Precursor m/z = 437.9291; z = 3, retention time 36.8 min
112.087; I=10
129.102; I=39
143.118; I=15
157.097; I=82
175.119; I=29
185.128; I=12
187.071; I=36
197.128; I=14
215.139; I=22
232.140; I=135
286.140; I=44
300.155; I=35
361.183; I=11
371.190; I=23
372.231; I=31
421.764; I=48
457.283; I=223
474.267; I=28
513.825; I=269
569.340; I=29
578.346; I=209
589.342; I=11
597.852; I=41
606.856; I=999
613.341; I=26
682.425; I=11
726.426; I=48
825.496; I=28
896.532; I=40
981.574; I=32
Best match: VGEIAVLRIEGR
Match confidence: 99%
Calculated mass: 1310.7670 Da; Error: -1.2 ppm; Matched intensity: 95%; Neutral mass: 1310.765 Da
Identified fragments: 606.856 y11^2, 513.825 y9^2, 457.283 y8^2, 578.346 y10^2, 232.140 y2, 157.097 b2, 421.764 y7^2, 726.426 y6-17, 286.140 b3, 597.852 y11-18^2, 896.532 y8-17, 129.102 a2, 187.071 GE internal, 300.155 GEI internal, 372.231 y6^2, 175.119 y1, 474.267 y4, 825.496 y7-17, 613.341 y5-17, 371.190 GEIA internal, 185.128 IA internal, 361.183 y3, 112.087 Imm-R-17

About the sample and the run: Experimental condition: run type: standard. Acquired with HCD fragmentation. Material: synthetic peptides.